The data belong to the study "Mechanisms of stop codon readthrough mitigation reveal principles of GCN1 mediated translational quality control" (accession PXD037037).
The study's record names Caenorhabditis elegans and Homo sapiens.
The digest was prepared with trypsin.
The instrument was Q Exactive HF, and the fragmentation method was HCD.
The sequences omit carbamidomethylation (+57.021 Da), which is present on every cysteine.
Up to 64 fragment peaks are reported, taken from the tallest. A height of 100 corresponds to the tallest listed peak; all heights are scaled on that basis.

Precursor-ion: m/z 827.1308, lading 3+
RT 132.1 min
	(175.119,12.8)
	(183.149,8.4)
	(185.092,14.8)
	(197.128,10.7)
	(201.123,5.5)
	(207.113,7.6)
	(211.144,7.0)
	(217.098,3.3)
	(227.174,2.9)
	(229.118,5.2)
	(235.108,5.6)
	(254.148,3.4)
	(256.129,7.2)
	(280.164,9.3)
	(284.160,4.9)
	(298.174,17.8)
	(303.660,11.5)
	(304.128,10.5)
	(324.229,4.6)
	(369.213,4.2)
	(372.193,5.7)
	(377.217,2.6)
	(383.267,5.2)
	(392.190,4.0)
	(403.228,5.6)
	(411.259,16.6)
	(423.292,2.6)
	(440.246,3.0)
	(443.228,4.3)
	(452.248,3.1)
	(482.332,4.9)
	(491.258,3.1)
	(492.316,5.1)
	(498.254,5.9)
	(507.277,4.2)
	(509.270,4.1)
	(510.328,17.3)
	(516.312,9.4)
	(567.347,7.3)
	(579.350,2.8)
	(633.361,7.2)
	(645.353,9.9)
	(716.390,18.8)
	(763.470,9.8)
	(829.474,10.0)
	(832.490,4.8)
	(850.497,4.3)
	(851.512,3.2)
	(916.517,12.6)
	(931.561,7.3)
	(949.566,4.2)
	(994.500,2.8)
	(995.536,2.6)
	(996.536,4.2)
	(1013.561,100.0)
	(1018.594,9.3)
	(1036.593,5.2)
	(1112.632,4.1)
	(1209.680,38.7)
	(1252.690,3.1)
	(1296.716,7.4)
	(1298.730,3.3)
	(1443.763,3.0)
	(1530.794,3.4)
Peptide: SPLLVGPVSVSFSPVPSLAEIVER (confident, 99%)
PTMs: none; Explained intensity: 85%; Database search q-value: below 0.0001; Taxon: Homo sapiens; Order taken from the database: S1-P2, P7-V8, V22-E23
Matched peaks:
- 175.119: y1
- 403.228: y3
- 516.312: y4
- 645.353: y5
- 716.390: y6
- 829.474: y7
- 916.517: y8
- 1013.561: y9
- 507.277: y9²⁺
- 1112.632: y10
- 1209.680: y11
- 1296.716: y12
- 1443.763: y13
- 1530.794: y14
- 185.092: b2
- 298.174: b3
- 411.259: b4
- 510.328: b5
- 567.347: b6
- 763.470: b8
- 850.497: b9
- 949.566: b10
- 1036.593: b11
- 995.536: y9-H2O
- 996.536: y9-NH3
- 280.164: b3-H2O
- 492.316: b5-H2O
- 832.490: b9-H2O
- 931.561: b10-H2O
- 1018.594: b11-H2O
- 1252.690: b13-H2O
- 482.332: a5
- 183.149: int PL-CO
- 197.128: int PV
- 201.123: int SL
- 207.113: int SF-CO
- 211.144: int PL
- 217.098: int SF-H2O
- 227.174: int LL
- 229.118: int VE
- 235.108: int SF
- 254.148: int VGP
- 284.160: int PVS
- 324.229: int PLL
- 369.213: int PSLA
- 423.292: int PLLV
- 498.254: int PSLAE